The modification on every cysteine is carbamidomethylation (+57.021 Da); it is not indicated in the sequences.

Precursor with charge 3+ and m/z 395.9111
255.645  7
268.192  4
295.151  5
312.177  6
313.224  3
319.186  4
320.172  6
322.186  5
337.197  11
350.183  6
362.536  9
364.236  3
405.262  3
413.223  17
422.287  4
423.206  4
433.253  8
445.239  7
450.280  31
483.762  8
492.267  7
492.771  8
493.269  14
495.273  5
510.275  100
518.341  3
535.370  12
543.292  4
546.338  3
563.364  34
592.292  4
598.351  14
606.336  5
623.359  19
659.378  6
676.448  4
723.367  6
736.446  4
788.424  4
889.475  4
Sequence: KAHLILPTHR
Estimated confidence: 99%
Mods: none | Calculated monoisotopic mass: 1184.7142 Da | Precursor error: -2.3 ppm | Share of listed intensity explained: 72% | Cleavages seen: 6 of 9
Ions assigned:
y4 510.275
b5 563.364
b4 450.280
y5 623.359
y3 413.223
a5 535.370
b3 337.197
b4-17 433.253
y4^2 255.645
y4-18 492.267
y2 312.177
b3-17 320.172
int(AHL) 322.186
y5-17 606.336
y2-17 295.151
y6 736.446
b6 676.448
a4 422.287
b3-18 319.186
b5-17 546.338
int(HLI) 364.236

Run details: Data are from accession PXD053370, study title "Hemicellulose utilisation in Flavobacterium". The sample under study is from Flavobacterium sp. F52. Sample details: material: whole cells; medium: minimal A medium with glucose. Protease for the digest: trypsin. The measurements were made on Orbitrap Fusion.